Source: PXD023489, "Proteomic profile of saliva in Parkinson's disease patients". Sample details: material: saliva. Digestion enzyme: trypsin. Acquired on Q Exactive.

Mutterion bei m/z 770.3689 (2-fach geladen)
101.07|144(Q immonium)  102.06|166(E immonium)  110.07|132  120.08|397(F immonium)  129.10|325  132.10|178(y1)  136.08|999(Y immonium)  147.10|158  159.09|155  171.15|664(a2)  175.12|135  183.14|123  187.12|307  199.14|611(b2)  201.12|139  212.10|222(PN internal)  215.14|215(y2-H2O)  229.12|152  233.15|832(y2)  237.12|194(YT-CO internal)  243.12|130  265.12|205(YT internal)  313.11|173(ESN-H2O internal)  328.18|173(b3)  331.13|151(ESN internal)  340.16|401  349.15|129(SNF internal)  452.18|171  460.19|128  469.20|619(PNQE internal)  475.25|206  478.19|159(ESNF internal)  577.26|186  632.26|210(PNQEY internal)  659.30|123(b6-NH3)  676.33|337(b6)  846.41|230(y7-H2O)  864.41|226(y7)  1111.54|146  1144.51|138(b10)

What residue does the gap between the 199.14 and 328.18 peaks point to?
With a residue mass of 129.04, glutamate (E) matches the gap of 129.04.

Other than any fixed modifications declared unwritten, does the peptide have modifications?
No.

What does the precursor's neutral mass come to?
Using (m/z − 1.00728) × 2, the mass is 1538.723 Da.

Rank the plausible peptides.
1) VVESNFPNQEYTL (99%)

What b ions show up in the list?
b2, b3, b6 and b10.

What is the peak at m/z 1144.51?
m/z 1144.51 is labelled b10, which refers to the first 10 residues (VVESNFPNQE), charge 1+.

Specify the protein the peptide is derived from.
Carbonic anhydrase 6 (CA6, P23280), residues 273 to 285.